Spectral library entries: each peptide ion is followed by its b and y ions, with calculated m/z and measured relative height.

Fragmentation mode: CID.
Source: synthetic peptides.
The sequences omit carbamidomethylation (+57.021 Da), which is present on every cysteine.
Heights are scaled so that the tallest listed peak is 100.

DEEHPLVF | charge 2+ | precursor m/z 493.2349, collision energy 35
166.09 / 34 y1+
245.08 / 4 b2+
256.09 / 1 b4++
265.15 / 7 y2+
361.16 / 1 b6++
371.20 / 1 y6++
374.12 / 1 b3+
378.24 / 1 y3+
410.70 / 16 b7++
435.72 / 1 y7++
475.29 / 11 y4+
511.18 / 7 b4+
608.23 / 1 b5+
612.35 / 2 y5+
721.32 / 12 b6+
741.39 / 7 y6+
820.38 / 100 b7+
870.44 / 1 y7+

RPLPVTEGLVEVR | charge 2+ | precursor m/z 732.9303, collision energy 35
254.16 / 2 b2+
274.19 / 55 y2+
367.25 / 3 b3+
397.23 / 1 b7++
401.23 / 1 y7++
403.23 / 2 y3+
425.74 / 1 b8++
451.75 / 1 y8++
464.30 / 1 b4+
482.28 / 4 b9++
501.28 / 1 y9++
502.30 / 2 y4+
531.82 / 3 b10++
549.81 / 2 y10++
563.37 / 3 b5+
596.34 / 4 b11++
606.35 / 3 y11++
615.38 / 2 y5+
645.87 / 2 b12++
654.88 / 2 y12++
664.41 / 2 b6+
672.40 / 31 y6+
793.46 / 25 b7+
801.45 / 2 y7+
850.48 / 5 b8+
902.49 / 4 y8+
963.56 / 8 b9+
1001.56 / 1 y9+
1062.63 / 14 b10+
1098.62 / 16 y10+
1191.67 / 100 b11+
1211.70 / 4 y11+
1290.74 / 15 b12+
1308.75 / 28 y12+

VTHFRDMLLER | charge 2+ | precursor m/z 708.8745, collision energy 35
201.12 / 1 b2+
304.16 / 4 y2+
321.18 / 1 b5++
331.19 / 1 y5++
338.18 / 7 b3+
378.69 / 1 b6++
417.25 / 4 y3+
444.21 / 4 b7++
485.25 / 3 b4+
500.76 / 11 b8++
530.33 / 7 y4+
540.29 / 9 y8++
557.30 / 8 b9++
608.82 / 12 y9++
621.82 / 10 b10++
641.35 / 13 b5+
659.34 / 15 y10++
661.37 / 100 y5+
756.38 / 80 b6+
776.40 / 24 y6+
887.42 / 5 b7+
932.50 / 2 y7+
1000.50 / 14 b8+
1079.57 / 2 y8+
1113.59 / 16 b9+
1216.63 / 3 y9+
1242.63 / 53 b10+

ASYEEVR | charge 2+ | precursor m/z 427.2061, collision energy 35
159.08 / 17 b2+
175.12 / 6 y1+
266.64 / 1 y4++
274.19 / 13 y2+
322.14 / 3 b3+
348.17 / 100 y5++
391.69 / 12 y6++
403.23 / 22 y3+
451.18 / 8 b4+
532.27 / 40 y4+
580.22 / 6 b5+
679.29 / 5 b6+
695.34 / 86 y5+
782.37 / 6 y6+

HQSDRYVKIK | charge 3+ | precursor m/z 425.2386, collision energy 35
147.11 / 8 y1+
177.08 / 1 b3++
244.18 / 1 y4++
260.20 / 5 y2+
266.12 / 19 b2+
312.65 / 14 b5++
325.72 / 1 y5++
353.16 / 2 b3+
388.29 / 2 y3+
394.18 / 5 b6++
403.77 / 29 y6++
443.71 / 16 b7++
461.28 / 3 y7++
468.18 / 26 b4+
487.36 / 7 y4+
504.80 / 58 y8++
507.76 / 79 b8++
564.30 / 69 b9++
568.82 / 100 y9++
624.28 / 1 b5+
650.42 / 4 y5+
787.35 / 1 b6+
806.52 / 1 y6+
886.42 / 9 b7+
1008.58 / 2 y8+
1014.51 / 2 b8+

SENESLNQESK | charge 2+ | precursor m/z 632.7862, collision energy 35
217.08 / 14 b2+
234.14 / 11 y2+
303.15 / 2 y5++
331.12 / 10 b3+
363.19 / 17 y3+
460.17 / 30 b4+
467.73 / 1 y8++
491.25 / 18 y4+
524.75 / 58 y9++
547.20 / 11 b5+
589.27 / 5 y10++
605.29 / 84 y5+
660.28 / 14 b6+
718.37 / 35 y6+
774.33 / 7 b7+
805.41 / 100 y7+
902.39 / 8 b8+
934.45 / 26 y8+
1031.43 / 17 b9+
1048.49 / 51 y9+
1118.46 / 8 b10+

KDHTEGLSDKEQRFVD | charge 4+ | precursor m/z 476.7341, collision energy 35
127.73 / 1 b3+++
134.04 / 1 y1+
191.10 / 1 b3++
204.43 / 1 b5+++
223.44 / 1 b6+++
233.11 / 7 y2+
241.62 / 1 b4++
244.13 / 2 b2+
268.64 / 1 y4++
290.14 / 1 b8+++
306.14 / 20 b5++
307.83 / 3 y7+++
328.49 / 1 b9+++
332.67 / 1 y5++
346.17 / 2 y8+++
371.18 / 1 b10+++
375.18 / 3 y9+++
380.18 / 1 y3+
381.19 / 15 b3+
397.20 / 6 y6++
412.88 / 4 y10+++
414.20 / 3 b11+++
456.88 / 6 b12+++
461.24 / 12 y7++
474.90 / 1 y12+++
482.24 / 7 b4+
492.23 / 6 b9++
508.58 / 26 y13+++
508.92 / 26 b13+++
518.76 / 6 y8++
536.28 / 8 y4+
554.27 / 4 y14+++
556.27 / 5 b10++
557.94 / 4 b14+++
562.27 / 52 y9++
592.61 / 46 y15+++
611.28 / 3 b5+
618.81 / 17 y10++
620.79 / 1 b11++
647.33 / 100 y11++
664.34 / 14 y5+
668.30 / 2 b6+
711.85 / 12 y12++
762.37 / 5 y13++
762.87 / 5 b13++
781.38 / 2 b7+
793.38 / 9 y6+
836.41 / 1 b14++
868.42 / 1 b8+
921.48 / 1 y7+
983.44 / 1 b9+
1036.51 / 1 y8+
1111.54 / 1 b10+
1123.54 / 1 y9+

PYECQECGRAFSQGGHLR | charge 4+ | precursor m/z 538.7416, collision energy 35
175.12 / 6 y1+
180.44 / 1 y5+++
213.13 / 8 y3++
223.13 / 1 y6+++
241.65 / 9 y4++
252.14 / 11 y7+++
261.12 / 33 b2+
270.16 / 18 y5++
288.20 / 13 y2+
301.16 / 1 y8+++
334.19 / 4 y6++
377.70 / 6 y7++
390.17 / 26 b3+
395.88 / 11 y11+++
425.26 / 20 y3+
449.22 / 36 y12+++
482.28 / 25 y4+
486.75 / 19 y9++
492.24 / 10 y13+++
539.30 / 1 y5+
550.20 / 12 b4+
564.80 / 8 y10++
588.27 / 76 y15+++
590.73 / 6 b9++
593.32 / 47 y11++
631.28 / 35 y16+++
667.36 / 14 y6+
673.33 / 100 y12++
678.26 / 25 b5+
699.78 / 31 b11++
737.85 / 68 y13++
743.30 / 32 b12++
754.40 / 16 y7+
801.88 / 42 y14++
807.30 / 21 b6+
807.33 / 21 b13++
835.84 / 2 b14++
864.35 / 8 b15++
881.90 / 33 y15++
901.46 / 3 y8+
946.42 / 4 y16++
967.33 / 1 b7+
972.50 / 2 y9+
989.42 / 1 b17++
1180.45 / 1 b9+
1185.62 / 1 y11+
1251.49 / 1 b10+
1398.56 / 1 b11+

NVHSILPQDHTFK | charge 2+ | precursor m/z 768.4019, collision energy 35
294.18 / 3 y2+
351.18 / 13 b3+
381.22 / 1 b7++
388.19 / 1 y6++
395.23 / 4 y3+
438.21 / 8 b4+
445.25 / 1 b8++
493.26 / 1 y8++
502.76 / 1 b9++
532.29 / 22 y4+
551.29 / 17 b5+
571.29 / 2 b10++
593.32 / 3 y10++
621.81 / 8 b11++
647.31 / 14 y5+
661.85 / 87 y11++
664.38 / 54 b6+
695.35 / 13 b12++
711.38 / 6 y12++
761.43 / 2 b7+
775.37 / 1 y6+
872.43 / 100 y7+
889.49 / 2 b8+
985.51 / 56 y8+
1004.52 / 16 b9+
1098.59 / 20 y9+
1141.57 / 4 b10+
1185.63 / 35 y10+
1242.62 / 3 b11+
1322.69 / 4 y11+
1389.69 / 2 b12+
1421.75 / 1 y12+

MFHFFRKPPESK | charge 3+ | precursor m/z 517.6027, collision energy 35
147.11 / 1 y1+
182.10 / 1 y3++
208.59 / 1 b3++
234.14 / 22 y2+
279.12 / 6 b2+
279.15 / 6 y5++
282.13 / 1 b4++
343.20 / 1 y6++
363.19 / 1 y3+
416.18 / 10 b3+
421.25 / 1 y7++
433.71 / 3 b6++
460.24 / 3 y4+
494.78 / 9 y8++
497.76 / 5 b7++
546.28 / 3 b8++
557.29 / 11 y5+
563.24 / 4 b4+
568.32 / 14 y9++
594.81 / 3 b9++
636.85 / 88 y10++
659.33 / 100 b10++
685.39 / 3 y6+
702.85 / 8 b11++
710.31 / 44 b5+
710.38 / 44 y11++
841.49 / 1 y7+
866.41 / 1 b6+
988.56 / 1 y8+
994.51 / 3 b7+
1091.56 / 1 b8+
1135.63 / 1 y9+
1188.61 / 1 b9+

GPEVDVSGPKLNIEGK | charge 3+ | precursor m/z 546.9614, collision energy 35
155.08 / 1 b2+
167.09 / 1 y3++
204.13 / 3 y2+
284.12 / 11 b3+
333.18 / 1 y3+
337.20 / 1 y6++
383.19 / 5 b4+
401.25 / 1 y7++
446.26 / 1 y4+
449.77 / 1 y8++
478.28 / 8 y9++
483.75 / 1 b10++
498.22 / 3 b5+
521.80 / 15 y10++
560.30 / 1 y5+
571.33 / 14 y11++
597.29 / 2 b6+
597.31 / 2 b12++
628.85 / 70 y12++
653.85 / 1 b13++
673.39 / 1 y6+
678.38 / 94 y13++
684.32 / 2 b7+
718.38 / 2 b14++
741.34 / 1 b8+
742.90 / 100 y14++
746.89 / 1 b15++
791.43 / 1 y15++
838.39 / 1 b9+
898.54 / 1 y8+
955.56 / 1 y9+
966.49 / 1 b10+
1042.59 / 1 y10+
1079.57 / 1 b11+
1141.66 / 1 y11+
1193.62 / 1 b12+
1256.68 / 1 y12+
1306.70 / 1 b13+

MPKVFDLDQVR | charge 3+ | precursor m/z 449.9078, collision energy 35
175.12 / 1 y1+
179.10 / 1 b3++
229.10 / 1 b2+
259.14 / 2 y4++
274.19 / 4 y2+
302.17 / 1 b5++
315.68 / 5 y5++
357.20 / 1 b3+
359.68 / 6 b6++
373.20 / 1 y6++
402.25 / 19 y3+
416.23 / 13 b7++
456.26 / 1 b4+
473.74 / 7 b8++
496.26 / 1 y8++
517.27 / 23 y4+
537.77 / 2 b9++
560.31 / 6 y9++
587.30 / 3 b10++
603.33 / 2 b5+
608.84 / 100 y10++
630.36 / 5 y5+
718.36 / 5 b6+
745.38 / 1 y6+
831.44 / 2 b7+
892.45 / 1 y7+
946.47 / 1 b8+
991.52 / 1 y8+
1074.53 / 1 b9+

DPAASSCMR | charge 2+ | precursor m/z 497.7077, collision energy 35
175.12 / 2 y1+
213.09 / 9 b2+
277.11 / 1 y4++
284.12 / 37 b3+
306.16 / 4 y2+
320.63 / 1 y5++
355.16 / 47 b4+
356.15 / 7 y6++
391.67 / 4 y7++
440.19 / 14 y8++
442.19 / 17 b5+
466.19 / 9 y3+
529.23 / 2 b6+
553.22 / 27 y4+
640.25 / 100 y5+
689.26 / 2 b7+
711.29 / 46 y6+
782.33 / 15 y7+
820.30 / 3 b8+
879.38 / 1 y8+